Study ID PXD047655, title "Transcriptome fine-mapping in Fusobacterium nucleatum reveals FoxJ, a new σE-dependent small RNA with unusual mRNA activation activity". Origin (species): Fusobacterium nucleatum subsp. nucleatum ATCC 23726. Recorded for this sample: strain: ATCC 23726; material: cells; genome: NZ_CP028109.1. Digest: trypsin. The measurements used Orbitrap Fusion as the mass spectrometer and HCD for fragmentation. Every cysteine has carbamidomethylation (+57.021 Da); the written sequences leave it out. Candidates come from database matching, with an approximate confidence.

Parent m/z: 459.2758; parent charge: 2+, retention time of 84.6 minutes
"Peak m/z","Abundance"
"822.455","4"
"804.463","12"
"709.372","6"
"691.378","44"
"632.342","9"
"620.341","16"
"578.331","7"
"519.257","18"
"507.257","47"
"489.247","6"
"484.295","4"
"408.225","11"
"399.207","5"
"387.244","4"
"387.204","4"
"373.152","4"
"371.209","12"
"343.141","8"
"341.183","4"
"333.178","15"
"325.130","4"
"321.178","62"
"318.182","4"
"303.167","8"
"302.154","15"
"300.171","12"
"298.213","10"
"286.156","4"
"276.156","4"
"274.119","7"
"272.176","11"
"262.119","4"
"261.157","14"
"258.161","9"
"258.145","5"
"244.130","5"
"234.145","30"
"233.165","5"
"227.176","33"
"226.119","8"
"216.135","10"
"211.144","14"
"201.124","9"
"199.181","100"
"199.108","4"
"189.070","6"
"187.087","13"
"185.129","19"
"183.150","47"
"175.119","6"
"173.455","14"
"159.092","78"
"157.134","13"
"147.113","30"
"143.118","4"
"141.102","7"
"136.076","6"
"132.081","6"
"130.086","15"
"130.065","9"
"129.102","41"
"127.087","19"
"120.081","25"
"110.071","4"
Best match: LLALWSSK
Est. probability: 99%
Chemical formula: C44H72N10O11 | Calculated mass: 916.5382 Da | Mass error: -1.3 ppm | Intensity explained: 63% | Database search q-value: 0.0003 | Neutral mass: 916.537 Da | Stretches of unproven order: none
Assigned peaks: 129.102 is y1-H2O; 130.086 is y1-NH3; 147.113 is y1; 157.134 is internal-LA-CO; 159.092 is imm(W); 185.129 is internal-LA; 199.181 is a2; 216.135 is y2-H2O; 227.176 is b2; 234.145 is y2; 272.176 is internal-LW-CO; 274.119 is internal-WS; 298.213 is b3; 300.171 is internal-LW; 303.167 is y3-H2O; 321.178 is y3; 371.209 is internal-ALW; 387.204 is internal-LWS; 484.295 is internal-LALW; 489.247 is y4-H2O; 507.257 is y4; 620.341 is y5; 691.378 is y6; 804.463 is y7